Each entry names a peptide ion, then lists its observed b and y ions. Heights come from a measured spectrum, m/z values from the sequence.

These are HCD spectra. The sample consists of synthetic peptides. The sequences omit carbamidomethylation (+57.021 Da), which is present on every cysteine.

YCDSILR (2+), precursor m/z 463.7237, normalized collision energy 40
488.319 100 [y4]
603.346 87 [y5]
175.119 80 [y1]
763.377 77 [y6]
288.203 26 [y2]
401.287 10 [y3]
324.101 2 [b2]

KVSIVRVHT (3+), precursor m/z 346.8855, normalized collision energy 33
811.478 100 [y7]
611.362 98 [y5]
120.066 81 [y1]
406.243 70 [y7²⁺]
724.446 51 [y6]
257.124 31 [y2]
455.777 29 [y8²⁺]
512.294 29 [y4]
362.727 22 [y6²⁺]
342.232 14 [b6²⁺]
306.185 7 [y5²⁺]
228.171 6 [b2]
428.287 5 [b4]
460.295 4 [b8²⁺]
315.203 4 [b3]
356.193 3 [y3]
391.766 3 [b7²⁺]
683.456 3 [b6]

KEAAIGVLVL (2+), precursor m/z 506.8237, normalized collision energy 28
782.477 100 [b8]
669.393 62 [b7]
881.545 25 [b9]
231.170 22 [y2]
132.102 16 [y1]
391.742 12 [b8²⁺]
335.200 8 [b7²⁺]
570.325 8 [b6]
513.303 8 [b5]
344.254 2 [y3]
400.219 2 [b4]
441.276 2 [b9²⁺]
258.145 1 [b2]
329.182 1 [b3]
500.344 1 [y5]
285.666 1 [b6²⁺]

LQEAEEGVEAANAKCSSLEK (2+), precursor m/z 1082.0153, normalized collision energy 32
1307.626 100 [y12]
242.150 87 [b2]
1178.583 73 [y11]
371.193 57 [b3]
961.444 56 [y18²⁺]
1036.509 56 [y9]
1463.716 54 [y14]
723.334 50 [y6]
1107.546 49 [y10]
896.923 36 [y17²⁺]
851.429 36 [y7]
442.230 35 [b4]
856.405 35 [b8]
571.272 30 [b5]
1592.758 29 [y15]
563.304 28 [y5]
922.466 23 [y8]
147.113 14 [y1]
476.271 13 [y4]
757.336 13 [b7]
861.404 12 [y16²⁺]
276.155 12 [y2]
700.315 9 [b6]

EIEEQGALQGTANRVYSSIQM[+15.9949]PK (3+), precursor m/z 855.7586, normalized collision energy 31
968.999 100 [y18²⁺]
784.398 65 [y14²⁺]
848.428 61 [y15²⁺]
1033.028 59 [y19²⁺]
904.970 52 [y16²⁺]
244.166 38 [y2]
1097.550 32 [y20²⁺]
1162.071 31 [y21²⁺]
243.134 28 [b2]
940.488 23 [y17²⁺]
705.364 16 [y12²⁺]
372.177 15 [b3]
806.408 12 [y7]
391.201 9 [y3]
669.845 9 [y11²⁺]
519.260 9 [y4]
755.888 7 [y13²⁺]
147.113 7 [y1]
870.420 6 [b8]
1068.539 5 [y9]
501.219 5 [b4]
719.376 4 [y6]

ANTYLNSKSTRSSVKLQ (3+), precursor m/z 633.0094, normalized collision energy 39
147.076 100 [y1]
186.087 63 [b2]
260.160 38 [y2]
287.135 37 [b3]
1005.569 22 [y9]
724.415 16 [y13²⁺]
388.255 12 [y3]
667.873 12 [y12²⁺]
1220.696 11 [y11]
1334.739 9 [y12]
610.852 7 [y11²⁺]
918.537 6 [y8]
805.947 5 [y14²⁺]
503.288 5 [y9²⁺]

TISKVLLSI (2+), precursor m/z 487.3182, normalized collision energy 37
219.134 100 [y2]
132.102 91 [y1]
215.139 44 [b2]
529.334 30 [b5]
642.419 25 [b6]
759.497 19 [y7]
430.266 10 [b4]
302.171 7 [b3]
332.218 7 [y3]
755.503 6 [b7]
445.302 4 [y4]
842.535 2 [b8]

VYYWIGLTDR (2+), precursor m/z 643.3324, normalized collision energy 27
561.299 100 [y5]
1023.526 99 [y8]
674.383 77 [y6]
860.462 75 [y7]
263.139 58 [b2]
426.202 28 [b3]
612.282 13 [b4]
1186.589 11 [y9]
504.278 8 [y4]
512.267 8 [y8²⁺]
391.194 8 [y3]
175.119 7 [y1]
725.366 6 [b5]
430.735 3 [y7²⁺]
290.146 2 [y2]
593.798 2 [y9²⁺]
782.387 1 [b6]
895.471 1 [b7]

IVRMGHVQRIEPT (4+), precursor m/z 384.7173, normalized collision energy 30
440.584 100 [b11³⁺]
359.875 35 [b9³⁺]
347.694 27 [b6²⁺]
539.309 19 [b9²⁺]
217.118 18 [y2]
694.382 14 [b6]
397.569 13 [b10³⁺]
557.323 11 [b5]
397.229 10 [b7²⁺]
660.372 8 [b11²⁺]
120.066 8 [y1]
474.926 7 [y12³⁺]
472.935 6 [b12³⁺]
500.301 4 [b4]
595.851 4 [b10²⁺]
461.258 3 [b8²⁺]
369.261 3 [b3]
213.160 2 [b2]
743.405 2 [y6]
793.450 1 [b7]
185.134 1 [b3²⁺]
441.903 1 [y11³⁺]

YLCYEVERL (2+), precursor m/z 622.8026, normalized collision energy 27
968.451 100 [y7]
808.420 45 [y6]
645.357 27 [y5]
277.155 19 [b2]
484.729 19 [y7²⁺]
437.185 13 [b3]
516.314 12 [y4]
1081.535 9 [y8]
417.246 6 [y3]
288.203 5 [y2]
541.271 2 [y8²⁺]
557.255 1 [b8²⁺]

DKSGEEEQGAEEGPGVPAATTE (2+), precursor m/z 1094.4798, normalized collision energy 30
589.283 100 [y6]
249.108 11 [y2]
899.447 7 [y10]
842.425 6 [y9]
903.369 5 [b8]
350.156 5 [y3]
421.193 5 [y4]
1289.513 5 [b12]
1160.470 4 [b11]
1031.428 4 [b10]
800.342 4 [b16²⁺]
1599.677 4 [b16]
775.310 3 [b7]
1346.534 3 [b13]
750.808 3 [b15²⁺]
646.268 2 [b6]
517.225 2 [b5]
960.391 2 [b9]
148.060 2 [y1]
688.351 2 [y7]
244.129 1 [b2]
1028.490 1 [y11]
492.230 1 [y5]
1500.609 1 [b15]
884.387 1 [b18²⁺]
331.161 1 [b3]
919.906 1 [b19²⁺]
1157.532 1 [y12]
1285.591 1 [y14]
722.297 1 [b14²⁺]
745.373 1 [y8]
673.771 1 [b13²⁺]
645.260 1 [b12²⁺]
388.183 1 [b4]

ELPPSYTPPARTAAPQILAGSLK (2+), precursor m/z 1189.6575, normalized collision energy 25
1068.594 100 [y21²⁺]
1125.136 13 [y22²⁺]
788.383 10 [b7]
404.250 9 [y4]
1452.748 9 [b14]
926.567 8 [y9]
1590.933 8 [y16]
795.970 8 [y16²⁺]
1116.605 7 [b22²⁺]
588.372 6 [y6]
1975.065 6 [b19]
475.287 5 [y5]
687.335 4 [b6]

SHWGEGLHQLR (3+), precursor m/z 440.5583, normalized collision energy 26
225.098 100 [b2]
548.288 84 [y9²⁺]
455.249 48 [y8²⁺]
553.320 33 [y4]
416.262 32 [y3]
277.164 32 [y4²⁺]
909.490 14 [y8]
362.217 14 [y6²⁺]
411.178 14 [b3]
175.119 11 [y1]
723.426 11 [y6]
288.203 9 [y2]
654.263 9 [b6]
767.347 8 [b7]
426.738 7 [y7²⁺]
852.469 4 [y7]
452.707 4 [b8²⁺]
597.242 3 [b5]
333.706 2 [y5²⁺]
616.818 2 [y10²⁺]
516.736 2 [b9²⁺]
904.406 2 [b8]
468.199 2 [b4]